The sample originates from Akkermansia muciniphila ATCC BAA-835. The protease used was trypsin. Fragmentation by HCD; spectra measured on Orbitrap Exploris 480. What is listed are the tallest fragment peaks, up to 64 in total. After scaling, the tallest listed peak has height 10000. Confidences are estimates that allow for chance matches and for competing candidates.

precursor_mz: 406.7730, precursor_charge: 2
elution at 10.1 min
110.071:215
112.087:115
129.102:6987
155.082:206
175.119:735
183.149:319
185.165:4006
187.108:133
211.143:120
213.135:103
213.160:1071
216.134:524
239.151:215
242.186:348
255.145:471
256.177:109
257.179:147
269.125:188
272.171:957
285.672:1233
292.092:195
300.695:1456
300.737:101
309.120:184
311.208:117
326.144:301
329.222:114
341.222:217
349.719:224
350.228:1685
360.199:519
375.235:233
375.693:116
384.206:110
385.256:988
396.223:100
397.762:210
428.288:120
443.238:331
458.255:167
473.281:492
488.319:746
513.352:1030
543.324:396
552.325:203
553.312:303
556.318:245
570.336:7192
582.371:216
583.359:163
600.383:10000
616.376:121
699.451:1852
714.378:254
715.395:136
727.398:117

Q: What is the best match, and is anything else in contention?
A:
* IVSKIPR | secure

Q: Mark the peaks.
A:
600.383 → y5
185.165 → a2
699.451 → y6
350.228 → y6(2+)
300.695 → y5(2+)
213.160 → b2
513.352 → y4
385.256 → y3
272.171 → y2
175.119 → y1
216.134 → int(SK)
255.145 → y2-17
242.186 → int(KI)
183.149 → int(IP-28)
341.222 → y6-18(2+)
582.371 → y5-18
397.762 → parent-18(2+)
583.359 → y5-17
257.179 → y4(2+)
187.108 → int(VS)
211.143 → int(IP)
428.288 → b4
112.087 → Imm-R-17

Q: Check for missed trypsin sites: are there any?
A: missed=1; after K4.